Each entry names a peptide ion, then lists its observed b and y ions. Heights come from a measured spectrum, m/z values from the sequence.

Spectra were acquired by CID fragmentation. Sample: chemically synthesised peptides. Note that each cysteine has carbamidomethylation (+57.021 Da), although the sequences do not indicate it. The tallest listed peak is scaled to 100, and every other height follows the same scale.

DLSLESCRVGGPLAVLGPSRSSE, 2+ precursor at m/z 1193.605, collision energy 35
429.234 1 b_4
478.226 1 y_4
558.277 1 b_5
558.306 1 y_11²⁺
565.258 1 y_5
635.344 1 y_13²⁺
636.306 1 b_12²⁺
645.309 1 b_6
662.310 3 y_6
692.848 1 b_13²⁺
713.388 1 y_15²⁺
719.332 7 y_7
728.367 1 b_14²⁺
791.439 2 y_16²⁺
805.340 1 b_7
832.416 8 y_8
834.443 1 b_16²⁺
862.954 1 b_17²⁺
871.454 2 y_17²⁺
911.480 1 b_18²⁺
914.970 34 y_18²⁺
931.484 6 y_9
954.996 1 b_19²⁺
961.441 5 b_8
979.492 3 y_19²⁺
1002.521 5 y_10
1033.047 5 b_20²⁺
1036.034 3 y_20²⁺
1060.509 2 b_9
1076.563 2 b_21²⁺
1079.550 8 y_21²⁺
1115.605 2 y_11
1117.531 4 b_10
1120.079 9 b_22²⁺
1136.092 100 y_22²⁺
1174.552 3 b_11
1212.658 5 y_12
1269.680 5 y_13
1271.605 1 b_12
1326.701 14 y_14
1384.689 2 b_13
1425.770 9 y_15
1455.726 4 b_14
1554.794 5 b_15
1581.871 1 y_16
1667.879 7 b_16
1724.900 5 b_17
1741.901 1 y_17
1821.953 1 b_18
1828.933 1 y_18
1908.985 1 b_19
1957.976 1 y_19

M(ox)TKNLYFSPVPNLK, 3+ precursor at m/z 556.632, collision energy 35
189.096 1 b_3²⁺
236.150 1 y_4²⁺
246.118 3 b_4²⁺
249.090 2 b_2
260.197 1 y_2
285.684 1 y_5²⁺
334.211 51 y_6²⁺
374.240 1 y_3
377.185 1 b_3
377.727 45 y_7²⁺
384.191 11 b_6²⁺
451.261 16 y_8²⁺
457.726 26 b_7²⁺
471.293 26 y_4
491.228 2 b_4
501.242 59 b_8²⁺
532.792 4 y_9²⁺
570.361 6 y_5
589.334 1 y_10²⁺
599.302 10 b_10²⁺
604.312 9 b_5
646.356 1 y_11²⁺
647.829 1 b_11²⁺
667.414 100 y_6
704.850 2 b_12²⁺
710.403 3 y_12²⁺
754.446 37 y_7
760.927 1 y_13²⁺
761.392 6 b_13²⁺
767.376 34 b_6
901.514 17 y_8
914.444 18 b_7
1001.476 14 b_8
1064.578 1 y_9
1098.529 1 b_9
1197.597 1 b_10
1294.650 1 b_11

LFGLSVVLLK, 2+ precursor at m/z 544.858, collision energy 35
260.197 2 y_2
261.160 22 b_2
286.213 1 y_5²⁺
318.181 8 b_3
373.281 4 y_3
386.271 1 y_7²⁺
414.781 1 y_8²⁺
431.265 9 b_4
472.349 3 y_4
488.315 4 y_9²⁺
518.297 3 b_5
571.418 5 y_5
617.366 1 b_6
658.450 29 y_6
716.434 2 b_7
771.534 4 y_7
828.555 100 y_8
829.518 23 b_8
942.602 3 b_9
975.624 5 y_9